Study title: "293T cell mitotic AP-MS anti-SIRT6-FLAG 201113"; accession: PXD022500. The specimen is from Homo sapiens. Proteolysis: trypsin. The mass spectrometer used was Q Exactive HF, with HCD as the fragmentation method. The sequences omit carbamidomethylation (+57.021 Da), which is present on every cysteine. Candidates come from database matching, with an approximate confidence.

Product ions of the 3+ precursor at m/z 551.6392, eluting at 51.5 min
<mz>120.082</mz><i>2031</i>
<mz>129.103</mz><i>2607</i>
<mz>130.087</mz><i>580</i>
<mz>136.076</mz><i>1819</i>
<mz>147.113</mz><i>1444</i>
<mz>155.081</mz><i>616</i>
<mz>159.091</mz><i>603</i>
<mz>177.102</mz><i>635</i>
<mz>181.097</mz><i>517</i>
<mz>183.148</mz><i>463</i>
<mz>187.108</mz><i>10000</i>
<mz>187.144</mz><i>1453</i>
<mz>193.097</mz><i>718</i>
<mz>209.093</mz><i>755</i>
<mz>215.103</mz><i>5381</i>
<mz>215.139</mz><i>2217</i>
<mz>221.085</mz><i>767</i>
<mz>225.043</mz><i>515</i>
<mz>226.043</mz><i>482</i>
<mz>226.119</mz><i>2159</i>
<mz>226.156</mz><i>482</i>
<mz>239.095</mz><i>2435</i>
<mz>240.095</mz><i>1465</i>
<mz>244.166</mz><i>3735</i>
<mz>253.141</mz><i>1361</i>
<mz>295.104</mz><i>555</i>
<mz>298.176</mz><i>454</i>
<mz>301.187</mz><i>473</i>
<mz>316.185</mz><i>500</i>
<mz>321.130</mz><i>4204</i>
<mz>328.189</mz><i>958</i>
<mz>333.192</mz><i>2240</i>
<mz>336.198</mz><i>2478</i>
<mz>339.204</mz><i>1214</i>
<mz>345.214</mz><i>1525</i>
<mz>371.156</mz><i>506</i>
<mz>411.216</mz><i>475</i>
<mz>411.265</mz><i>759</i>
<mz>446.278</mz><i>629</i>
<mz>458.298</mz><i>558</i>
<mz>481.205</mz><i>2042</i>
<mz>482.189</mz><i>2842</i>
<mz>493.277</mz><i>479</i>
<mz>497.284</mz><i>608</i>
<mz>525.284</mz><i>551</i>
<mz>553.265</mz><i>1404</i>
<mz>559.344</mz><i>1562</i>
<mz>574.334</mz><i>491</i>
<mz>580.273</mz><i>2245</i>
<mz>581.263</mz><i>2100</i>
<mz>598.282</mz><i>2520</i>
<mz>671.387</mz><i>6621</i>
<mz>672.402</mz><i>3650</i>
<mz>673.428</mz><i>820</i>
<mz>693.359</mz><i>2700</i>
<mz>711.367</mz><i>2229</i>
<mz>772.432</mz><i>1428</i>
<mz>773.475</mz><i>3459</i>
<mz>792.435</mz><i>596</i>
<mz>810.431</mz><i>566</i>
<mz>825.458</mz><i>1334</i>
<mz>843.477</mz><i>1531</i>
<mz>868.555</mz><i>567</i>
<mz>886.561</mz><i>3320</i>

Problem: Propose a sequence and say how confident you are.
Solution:
1) QPSADVLVATPGALWK, 99%

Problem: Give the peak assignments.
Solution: y1-H2O at 129.103 | y1-NH3 at 130.087 | y1 at 147.113 | imm. W at 159.091 | b2-NH3 at 209.093 | b2 at 226.119 | DVL internal at 328.189 | y2 at 333.192 | y6++ at 336.198 | PGAL internal at 339.204 | PSAD internal at 371.156 | y3 at 446.278 | b5-H2O at 481.205 | b5-NH3 at 482.189 | PGALW internal at 525.284 | y5 at 574.334 | b6-H2O at 580.273 | b6-NH3 at 581.263 | b6 at 598.282 | y6 at 671.387 | b7-H2O at 693.359 | b7 at 711.367 | y7 at 772.432 | b8-H2O at 792.435 | b8 at 810.431 | y8-H2O at 825.458 | y8 at 843.477